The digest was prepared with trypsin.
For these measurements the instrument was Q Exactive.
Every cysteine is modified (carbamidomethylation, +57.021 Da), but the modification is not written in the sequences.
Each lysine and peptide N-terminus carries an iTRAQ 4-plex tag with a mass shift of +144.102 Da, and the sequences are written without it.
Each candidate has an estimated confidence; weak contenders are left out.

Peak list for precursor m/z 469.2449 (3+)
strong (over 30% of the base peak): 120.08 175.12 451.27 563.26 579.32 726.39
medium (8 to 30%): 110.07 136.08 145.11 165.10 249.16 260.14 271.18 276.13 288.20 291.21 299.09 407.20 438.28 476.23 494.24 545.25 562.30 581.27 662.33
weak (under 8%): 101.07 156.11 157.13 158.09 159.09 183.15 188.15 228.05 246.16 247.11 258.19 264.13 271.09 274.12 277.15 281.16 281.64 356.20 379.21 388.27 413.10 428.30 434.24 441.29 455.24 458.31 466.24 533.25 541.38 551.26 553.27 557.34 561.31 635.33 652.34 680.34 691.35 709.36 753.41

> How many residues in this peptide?
It contains 10 residues.

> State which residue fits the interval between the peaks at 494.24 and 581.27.
For a gap of 87.03, the match is serine (S), with residue mass 87.03.

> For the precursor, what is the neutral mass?
1404.713 Da, from (m/z − 1.00728) × 3.

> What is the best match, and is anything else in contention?
DFSSVFQYLR, very strong

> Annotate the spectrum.
101.07 = immonium Q; 120.08 = immonium F; 136.08 = immonium Y; 145.11 = intact tag; 158.09 = y1-NH3; 175.12 = y1; 249.16 = internal-YL-CO; 260.14 = b1; 271.18 = y2-NH3; 276.13 = internal-FQ; 277.15 = internal-YL; 288.20 = y2; 379.21 = a2; 407.20 = b2; 434.24 = y3-NH3; 451.27 = y3; 466.24 = a3; 476.23 = b3-H2O; 494.24 = b3; 553.27 = a4; 561.31 = y4-H2O; 562.30 = y4-NH3; 563.26 = b4-H2O; 579.32 = y4; 581.27 = b4; 652.34 = a5; 662.33 = b5-H2O; 680.34 = b5; 709.36 = y5-NH3; 726.39 = y5

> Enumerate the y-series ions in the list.
y1, y2, y3, y4 and y5.